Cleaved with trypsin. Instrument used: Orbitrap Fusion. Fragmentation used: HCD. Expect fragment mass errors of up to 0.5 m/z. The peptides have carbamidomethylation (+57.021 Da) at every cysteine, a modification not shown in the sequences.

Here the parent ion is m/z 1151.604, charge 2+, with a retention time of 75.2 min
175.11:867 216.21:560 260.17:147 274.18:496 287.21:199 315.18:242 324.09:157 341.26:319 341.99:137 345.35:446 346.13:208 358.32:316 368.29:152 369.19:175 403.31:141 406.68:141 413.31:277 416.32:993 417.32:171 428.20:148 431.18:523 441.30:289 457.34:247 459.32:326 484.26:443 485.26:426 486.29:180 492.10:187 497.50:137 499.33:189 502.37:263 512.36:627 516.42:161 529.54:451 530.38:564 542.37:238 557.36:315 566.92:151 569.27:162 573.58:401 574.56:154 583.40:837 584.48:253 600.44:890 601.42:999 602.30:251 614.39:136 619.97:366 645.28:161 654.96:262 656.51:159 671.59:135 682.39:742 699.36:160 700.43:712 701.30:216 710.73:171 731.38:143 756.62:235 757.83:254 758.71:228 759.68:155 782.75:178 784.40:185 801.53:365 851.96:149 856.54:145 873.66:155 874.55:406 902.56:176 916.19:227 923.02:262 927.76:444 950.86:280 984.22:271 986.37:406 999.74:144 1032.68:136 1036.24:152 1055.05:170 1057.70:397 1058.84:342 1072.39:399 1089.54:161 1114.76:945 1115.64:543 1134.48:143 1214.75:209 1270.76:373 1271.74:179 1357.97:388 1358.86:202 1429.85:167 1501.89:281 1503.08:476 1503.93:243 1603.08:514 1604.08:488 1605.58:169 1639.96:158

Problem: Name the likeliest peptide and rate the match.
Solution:
* SGAVSGAAVTGSSGVGAIDSAALAAVR (secure, 99%)

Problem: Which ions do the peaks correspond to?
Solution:
| m/z | ion |
|---|---|
| 601.42 | b8 |
| 416.32 | y4 |
| 1114.76 | y12 |
| 600.44 | y6 |
| 175.11 | y1 |
| 583.40 | b8-H2O |
| 682.39 | b9-H2O |
| 700.43 | b9 |
| 512.36 | b7-H2O |
| 530.38 | b7 |
| 216.21 | b3 |
| 1115.64 | y12 isotope |
| 1603.08 | y18 |
| 274.18 | y2 |
| 1604.08 | y18 isotope |
| 529.54 | y5 |
| 345.35 | y3 |
| 1057.70 | y11 |
| 1357.97 | y15 |
| 1270.76 | y14 |
| 801.53 | b10 |
| 459.32 | b6 |
| 441.30 | b6-H2O |
| 1501.89 | y17 |
| 502.37 | a7 |
| 584.48 | b8-H2O isotope |
| 602.30 | b8 isotope |
| 315.18 | b4 |
| 701.30 | b9 isotope |
| 1358.86 | y15 isotope |
| 287.21 | a4 |
| 1271.74 | y14 isotope |
| 417.32 | y4 isotope |
| 1429.85 | b18 |
| 1089.54 | b14 |
| 873.66 | y9 |
| 856.54 | y9-NH3 |
| 1032.68 | b13 |
| 671.59 | y7 |